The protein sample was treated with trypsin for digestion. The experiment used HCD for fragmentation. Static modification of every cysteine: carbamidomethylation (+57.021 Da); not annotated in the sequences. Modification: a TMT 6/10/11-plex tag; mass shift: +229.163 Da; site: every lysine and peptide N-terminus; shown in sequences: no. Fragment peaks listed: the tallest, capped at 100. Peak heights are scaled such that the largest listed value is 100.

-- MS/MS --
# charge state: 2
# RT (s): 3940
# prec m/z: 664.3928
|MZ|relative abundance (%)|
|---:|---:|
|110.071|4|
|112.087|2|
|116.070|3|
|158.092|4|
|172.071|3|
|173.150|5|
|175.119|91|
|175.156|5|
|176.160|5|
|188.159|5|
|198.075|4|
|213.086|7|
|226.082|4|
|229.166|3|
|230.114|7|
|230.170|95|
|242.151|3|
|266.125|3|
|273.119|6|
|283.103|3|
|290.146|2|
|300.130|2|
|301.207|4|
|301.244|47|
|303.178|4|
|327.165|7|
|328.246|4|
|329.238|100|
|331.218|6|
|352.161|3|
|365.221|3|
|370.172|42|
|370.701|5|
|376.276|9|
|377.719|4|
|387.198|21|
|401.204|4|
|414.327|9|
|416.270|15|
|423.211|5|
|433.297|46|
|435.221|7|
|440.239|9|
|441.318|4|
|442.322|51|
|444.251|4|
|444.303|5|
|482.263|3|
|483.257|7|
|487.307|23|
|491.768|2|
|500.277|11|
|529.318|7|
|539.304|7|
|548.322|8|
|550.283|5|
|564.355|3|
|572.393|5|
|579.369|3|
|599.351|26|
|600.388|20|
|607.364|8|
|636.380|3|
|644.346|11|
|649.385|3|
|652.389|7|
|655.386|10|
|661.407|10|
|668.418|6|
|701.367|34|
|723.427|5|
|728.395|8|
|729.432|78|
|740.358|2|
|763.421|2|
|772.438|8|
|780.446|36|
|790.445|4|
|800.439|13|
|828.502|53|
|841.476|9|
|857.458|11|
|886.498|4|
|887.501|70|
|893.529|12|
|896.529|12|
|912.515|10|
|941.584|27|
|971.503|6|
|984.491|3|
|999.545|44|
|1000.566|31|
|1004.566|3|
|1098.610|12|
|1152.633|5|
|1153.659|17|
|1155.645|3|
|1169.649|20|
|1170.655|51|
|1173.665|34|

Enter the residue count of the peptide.
Residues: 10.

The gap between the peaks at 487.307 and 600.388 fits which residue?
The spacing comes out at 113.081. That corresponds to leucine or isoleucine (L/I), residue mass 113.084.

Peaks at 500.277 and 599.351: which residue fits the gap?
Measured gap 99.074 versus residue mass 99.068: a match to valine (V).

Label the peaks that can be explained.
ion	m/z
y1	175.119
y2	290.146
y3	387.198
y4	500.277
y5	599.351
y6	728.395
y7	841.476
y8	912.515
y9	999.545
b1	329.238
b2	416.270
b3	487.307
b4	600.388
b5	729.432
b6	828.502
b7	941.584
b9	1153.659
y1-NH3	158.092
y2-NH3	273.119
y3-NH3	370.172
y4-NH3	483.257
y9-NH3²⁺	491.768
a1	301.244
a4	572.393
precursor-H2O²⁺	655.386
internal PD	213.086
internal SALE	401.204
imm. R-NH3	112.087
intact tag	230.170

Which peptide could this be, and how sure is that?
VSALEVLPDR, 99%

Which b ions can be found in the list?
b1, b2, b3, b4, b5, b6, b7 and b9.

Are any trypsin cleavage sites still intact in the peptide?
No.

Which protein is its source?
Spindlin-1 (SPIN1, Q9Y657, Homo sapiens), residues 108 to 117; the same sequence is also encoded elsewhere (other genes: 1).